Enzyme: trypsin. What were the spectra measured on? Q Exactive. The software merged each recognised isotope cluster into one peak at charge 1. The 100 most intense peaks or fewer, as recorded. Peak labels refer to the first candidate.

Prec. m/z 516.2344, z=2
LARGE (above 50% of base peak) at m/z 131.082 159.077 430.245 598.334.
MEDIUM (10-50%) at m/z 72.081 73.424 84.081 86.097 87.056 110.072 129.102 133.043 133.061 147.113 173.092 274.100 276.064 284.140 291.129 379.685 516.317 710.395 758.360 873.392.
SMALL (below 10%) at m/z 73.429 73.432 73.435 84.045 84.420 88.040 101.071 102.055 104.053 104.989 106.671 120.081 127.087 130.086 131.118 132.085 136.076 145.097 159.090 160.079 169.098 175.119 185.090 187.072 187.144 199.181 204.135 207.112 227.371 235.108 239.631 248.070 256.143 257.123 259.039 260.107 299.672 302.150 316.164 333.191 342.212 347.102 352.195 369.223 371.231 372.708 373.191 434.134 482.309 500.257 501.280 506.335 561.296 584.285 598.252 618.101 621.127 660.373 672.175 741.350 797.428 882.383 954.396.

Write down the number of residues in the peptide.
9 amino acid residues.

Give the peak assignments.
K-NH3 immonium = 84.081 | D immonium = 88.040 | y1-H2O = 129.102 | y1-NH3 = 130.086 | a2 = 131.082 | a2 isotope = 132.085 | C(cam) immonium = 133.043 | y1 = 147.113 | b2 = 159.077 | W immonium = 159.090 | b2 isotope = 160.079 | internal PA = 169.098 | internal AD = 187.072 | internal DC[+57.0215]-CO = 248.070 | internal PW-CO = 256.143 | b3 = 274.100 | internal DC[+57.0215] = 276.064 | internal PW = 284.140 | y5^2 = 299.672 | y2-NH3 = 316.164 | y2 = 333.191 | internal ADC[+57.0215] = 347.102 | y6^2 = 379.685 | y3 = 430.245 | b4 = 434.134 | y4 = 501.280 | y5 = 598.334 | y6 = 758.360 | y7 = 873.392

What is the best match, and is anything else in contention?
SADC[+57.0215]PAPWK
Certainty: 0.99

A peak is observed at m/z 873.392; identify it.
At m/z 873.392: y7, corresponding to the last 7 residues (DCPAPWK), charge 1+.

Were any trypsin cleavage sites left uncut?
None were missed.

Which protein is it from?
WAP domain-containing protein (NEMVEDRAFT_v1g113727, A7SCV5), residues 166 to 174.

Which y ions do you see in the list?
y1, y2, y3, y4, y5, y6 and y7.